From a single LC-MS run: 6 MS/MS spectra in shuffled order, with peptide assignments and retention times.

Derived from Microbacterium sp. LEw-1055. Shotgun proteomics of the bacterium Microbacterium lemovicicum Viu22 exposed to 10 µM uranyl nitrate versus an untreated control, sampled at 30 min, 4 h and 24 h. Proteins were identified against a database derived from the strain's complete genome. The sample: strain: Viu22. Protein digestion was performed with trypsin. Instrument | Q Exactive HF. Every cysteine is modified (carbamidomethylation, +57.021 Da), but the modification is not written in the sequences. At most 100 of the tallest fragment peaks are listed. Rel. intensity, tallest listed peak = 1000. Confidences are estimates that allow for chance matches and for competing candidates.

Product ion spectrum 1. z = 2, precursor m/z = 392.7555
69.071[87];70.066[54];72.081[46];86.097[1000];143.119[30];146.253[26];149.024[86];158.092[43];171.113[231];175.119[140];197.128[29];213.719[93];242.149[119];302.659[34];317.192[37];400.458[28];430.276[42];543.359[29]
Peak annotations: 86.10 = imm. L/I; 143.12 = a(2); 158.09 = y(1)-NH3; 171.11 = b(2); 175.12 = y(1); 242.15 = b(3); 317.19 = y(3); 430.28 = y(4); 543.36 = y(5)
Candidate peptides:
#1 IGALIAAR: 0.95
RT: 46.4 min

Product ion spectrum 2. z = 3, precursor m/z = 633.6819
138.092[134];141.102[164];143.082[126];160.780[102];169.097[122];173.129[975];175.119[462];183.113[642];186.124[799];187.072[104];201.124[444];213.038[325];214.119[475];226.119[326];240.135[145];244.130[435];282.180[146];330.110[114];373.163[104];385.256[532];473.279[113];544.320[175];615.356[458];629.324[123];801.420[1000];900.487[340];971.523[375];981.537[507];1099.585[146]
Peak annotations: 143.08 = int(AA); 173.13 = a(2); 175.12 = y(1); 183.11 = b(2)-H2O; 187.07 = int(GE); 201.12 = b(2); 214.12 = int(AAA); 244.13 = int(DK); 282.18 = b(3)-H2O; 473.28 = y(4); 544.32 = y(5); 615.36 = y(6); 801.42 = y(8); 900.49 = y(9); 971.52 = y(10); 981.54 = b(10)-H2O; 1099.59 = y(11)
Candidate peptides:
#1 VTVSGIDKQAVGEAAANIR: 0.99
RT: 64.6 min

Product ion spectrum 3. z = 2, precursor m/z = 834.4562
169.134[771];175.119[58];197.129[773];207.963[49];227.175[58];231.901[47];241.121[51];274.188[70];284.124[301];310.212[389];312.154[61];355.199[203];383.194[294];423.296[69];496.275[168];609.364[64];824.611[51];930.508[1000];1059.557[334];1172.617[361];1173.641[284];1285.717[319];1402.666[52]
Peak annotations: 169.13 = int(PV-CO); 175.12 = y(1); 197.13 = int(PV); 227.18 = int(IL); 274.19 = y(2); 284.12 = b(3); 310.21 = int(PVI); 312.15 = int(DPV); 355.20 = a(4); 383.19 = b(4); 423.30 = int(PVIL); 496.28 = b(5); 609.36 = b(6); 930.51 = y(8); 1059.56 = y(9); 1285.72 = y(11)
Candidate peptides:
#1 ADPVILEPLMSVEVR: 0.99
RT: 110.7 min

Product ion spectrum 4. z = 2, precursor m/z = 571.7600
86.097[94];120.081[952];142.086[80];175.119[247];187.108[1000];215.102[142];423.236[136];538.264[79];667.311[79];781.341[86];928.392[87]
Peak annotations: 120.08 = imm. F; 175.12 = y(1); 187.11 = a(2); 215.10 = b(2); 423.24 = y(3); 538.26 = y(4); 667.31 = y(5); 781.34 = y(6)
Candidate peptides:
#1 DVFNEDFTR: 0.99
RT: 70.0 min

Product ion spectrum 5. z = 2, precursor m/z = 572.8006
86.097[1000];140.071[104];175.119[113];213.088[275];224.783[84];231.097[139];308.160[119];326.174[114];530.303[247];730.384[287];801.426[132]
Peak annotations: 86.10 = imm. L/I; 175.12 = y(1); 213.09 = b(2)-H2O; 231.10 = b(2); 326.17 = b(3)-H2O; 530.30 = y(5); 730.38 = y(7); 801.43 = y(8)
Candidate peptides:
#1 ETLAAEGINAR: 0.99
RT: 41.9 min

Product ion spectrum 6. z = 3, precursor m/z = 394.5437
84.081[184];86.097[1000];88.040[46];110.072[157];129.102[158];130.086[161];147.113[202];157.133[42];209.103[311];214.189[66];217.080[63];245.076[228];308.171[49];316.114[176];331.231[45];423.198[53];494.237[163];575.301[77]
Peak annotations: 84.08 = imm. K-NH3; 86.10 = imm. L/I; 88.04 = imm. D; 110.07 = imm. H; 129.10 = y(1)-H2O; 130.09 = y(1)-NH3; 147.11 = y(1); 209.10 = b(2); 217.08 = int(DE-CO); 245.08 = int(DE); 308.17 = b(3); 316.11 = int(DEA); 331.23 = y(3); 423.20 = b(4); 494.24 = b(5); 575.30 = y(5)
Candidate peptides:
#1 AHVDAIDEALK: 0.99
RT: 45.9 min